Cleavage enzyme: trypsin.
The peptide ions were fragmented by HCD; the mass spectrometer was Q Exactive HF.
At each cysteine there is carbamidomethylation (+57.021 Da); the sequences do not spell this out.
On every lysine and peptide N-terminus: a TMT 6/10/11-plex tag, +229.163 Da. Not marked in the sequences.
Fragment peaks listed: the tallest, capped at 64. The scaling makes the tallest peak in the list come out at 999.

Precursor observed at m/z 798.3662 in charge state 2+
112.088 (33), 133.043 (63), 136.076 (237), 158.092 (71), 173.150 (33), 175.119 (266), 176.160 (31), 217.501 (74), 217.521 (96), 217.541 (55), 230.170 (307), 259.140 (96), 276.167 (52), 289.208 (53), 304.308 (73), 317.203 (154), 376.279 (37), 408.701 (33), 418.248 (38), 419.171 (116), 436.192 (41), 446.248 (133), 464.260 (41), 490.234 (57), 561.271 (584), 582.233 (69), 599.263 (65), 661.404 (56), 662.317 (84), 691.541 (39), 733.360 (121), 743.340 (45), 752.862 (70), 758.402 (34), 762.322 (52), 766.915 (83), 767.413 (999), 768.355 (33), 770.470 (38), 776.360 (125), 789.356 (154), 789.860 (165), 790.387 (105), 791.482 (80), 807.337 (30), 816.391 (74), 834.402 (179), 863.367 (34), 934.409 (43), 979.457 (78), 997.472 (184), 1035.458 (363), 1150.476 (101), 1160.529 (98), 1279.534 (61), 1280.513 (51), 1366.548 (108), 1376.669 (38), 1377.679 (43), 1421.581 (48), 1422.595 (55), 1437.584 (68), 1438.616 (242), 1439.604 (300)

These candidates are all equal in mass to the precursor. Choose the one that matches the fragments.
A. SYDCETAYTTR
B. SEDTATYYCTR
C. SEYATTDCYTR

Which one? B, SEDTATYYCTR.

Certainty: 0.99
Matched peaks: {"112.088": "imm. R-NH3", "133.043": "imm. C(cam)", "136.076": "imm. Y", "158.092": "y1-NH3", "175.119": "y1", "230.170": "tag ion", "259.140": "y2-NH3", "276.167": "y2", "289.208": "a1", "317.203": "b1", "418.248": "a2", "419.171": "y3-NH3", "436.192": "y3", "446.248": "b2", "561.271": "b3", "582.233": "y4-NH3", "599.263": "y4", "662.317": "b4", "733.360": "b5", "762.322": "y5", "789.356": "p-H2O^2+", "789.860": "p-NH3^2+", "816.391": "b6-H2O", "834.402": "b6", "863.367": "y6", "934.409": "y7", "979.457": "b7-H2O", "997.472": "b7", "1035.458": "y8", "1150.476": "y9", "1160.529": "b8", "1279.534": "y10"}